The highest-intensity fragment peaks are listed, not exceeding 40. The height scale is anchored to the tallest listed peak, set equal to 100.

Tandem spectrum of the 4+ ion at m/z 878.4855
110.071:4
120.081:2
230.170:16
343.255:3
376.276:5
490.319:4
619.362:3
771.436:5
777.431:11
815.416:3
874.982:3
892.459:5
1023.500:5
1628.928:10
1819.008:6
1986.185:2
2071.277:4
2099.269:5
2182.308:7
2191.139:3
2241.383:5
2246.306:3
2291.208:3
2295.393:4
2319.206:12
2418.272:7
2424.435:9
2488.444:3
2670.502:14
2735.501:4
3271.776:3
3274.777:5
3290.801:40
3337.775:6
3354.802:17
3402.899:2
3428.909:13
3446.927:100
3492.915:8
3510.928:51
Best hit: (tmt)-LNVTEQEK(tmt)IDK(tmt)LM(ox)IEMDGTENK(tmt) (very likely)
Calculated monoisotopic mass: 3509.9132 Da
Bonds covered: 11 of 21
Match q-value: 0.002
Species: Homo sapiens
Observed mass: 3509.913 Da
Fragment assignments:
110.071:4 = ?
120.081:2 = ?
230.170:16 = tag ion
343.255:3 = b1
376.276:5 = y1
490.319:4 = y2
619.362:3 = y3
771.436:5 = ?
777.431:11 = y5
815.416:3 = ?
874.982:3 = ?
892.459:5 = y6
1023.500:5 = y7
1628.928:10 = b10
1819.008:6 = y12-CH4SO
1986.185:2 = b11
2071.277:4 = a12
2099.269:5 = b12
2182.308:7 = b13-CH4SO
2191.139:3 = ?
2241.383:5 = ?
2246.306:3 = b13
2291.208:3 = ?
2295.393:4 = b14-CH4SO
2319.206:12 = ?
2418.272:7 = ?
2424.435:9 = b15-CH4SO
2488.444:3 = b15
2670.502:14 = b17-CH4SO
2735.501:4 = ?
3271.776:3 = ?
3274.777:5 = ?
3290.801:40 = ?
3337.775:6 = ?
3354.802:17 = ?
3402.899:2 = ?
3428.909:13 = ?
3446.927:100 = ?
3492.915:8 = ?
3510.928:51 = precursor

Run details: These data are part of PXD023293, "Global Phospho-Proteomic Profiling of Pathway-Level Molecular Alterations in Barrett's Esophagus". Material from Homo sapiens was analysed. Protease for the digest: trypsin. The experiment used Q Exactive HF-X as its mass spectrometer. Fragment m/z values are singly charged equivalents where a charge could be assigned, and as recorded otherwise.